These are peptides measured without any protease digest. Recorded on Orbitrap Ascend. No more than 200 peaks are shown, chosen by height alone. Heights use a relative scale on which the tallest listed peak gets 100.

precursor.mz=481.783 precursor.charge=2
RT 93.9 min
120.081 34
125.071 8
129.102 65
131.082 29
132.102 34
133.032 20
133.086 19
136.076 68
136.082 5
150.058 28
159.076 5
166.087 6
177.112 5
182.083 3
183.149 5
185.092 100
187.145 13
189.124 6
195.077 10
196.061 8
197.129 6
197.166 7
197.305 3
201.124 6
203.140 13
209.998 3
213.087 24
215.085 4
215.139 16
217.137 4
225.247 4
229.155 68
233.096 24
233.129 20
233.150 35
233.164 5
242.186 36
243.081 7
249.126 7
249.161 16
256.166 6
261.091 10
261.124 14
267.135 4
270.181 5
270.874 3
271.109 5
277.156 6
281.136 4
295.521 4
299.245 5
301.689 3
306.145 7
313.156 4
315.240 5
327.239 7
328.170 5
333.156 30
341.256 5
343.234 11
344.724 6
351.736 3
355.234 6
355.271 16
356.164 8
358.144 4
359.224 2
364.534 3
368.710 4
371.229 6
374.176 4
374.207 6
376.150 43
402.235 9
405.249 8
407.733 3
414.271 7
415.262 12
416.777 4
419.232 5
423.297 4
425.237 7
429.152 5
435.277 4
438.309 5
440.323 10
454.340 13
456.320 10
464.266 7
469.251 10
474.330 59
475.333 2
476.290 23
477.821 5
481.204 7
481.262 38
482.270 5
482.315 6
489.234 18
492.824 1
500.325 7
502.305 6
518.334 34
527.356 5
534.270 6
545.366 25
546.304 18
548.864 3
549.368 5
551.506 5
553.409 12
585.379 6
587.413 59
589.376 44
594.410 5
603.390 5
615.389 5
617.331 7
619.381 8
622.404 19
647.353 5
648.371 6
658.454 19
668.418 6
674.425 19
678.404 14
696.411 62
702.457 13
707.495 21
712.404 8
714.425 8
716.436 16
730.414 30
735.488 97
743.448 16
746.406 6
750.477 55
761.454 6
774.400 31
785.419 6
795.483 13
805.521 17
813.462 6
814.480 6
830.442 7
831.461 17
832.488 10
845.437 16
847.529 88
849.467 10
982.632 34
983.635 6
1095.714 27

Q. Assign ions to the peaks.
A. 132.102 [y1], 136.076 [immonium Y], 185.092 [a2], 195.077 [b2-H2O], 213.087 [b2], 215.139 [y2-H2O], 229.155 [y4-NH3^2+], 233.150 [y2], 343.234 [KIT internal], 355.271 [IKI internal], 358.144 [b3-H2O], 374.207 [PYI internal], 376.150 [b3], 405.249 [YIK internal], 415.262 [y7-H2O^2+], 456.320 [y4-H2O], 474.330 [y4], 475.333 [y4 13C], 489.234 [b4], 502.305 [PYIK internal], 518.334 [YIKI internal], 587.413 [y5], 615.389 [PYIKI internal], 617.331 [b5], 712.404 [b6-H2O], 716.436 [PYIKIT internal], 730.414 [b6], 750.477 [y6], 831.461 [b7], 847.529 [y7]

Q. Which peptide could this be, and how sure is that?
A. DPYIKITL
Confidence: firm
Looks chimeric with: SAFLKTIAL, charge 2, m/z 482.30; its peaks: 159.076 [b2], 203.140 [y2], 306.145 [b3], 419.232 [b4], 545.366 [y5], 648.371 [b6], 658.454 [y6], 761.454 [b7], 805.521 [y7], 832.488 [b8]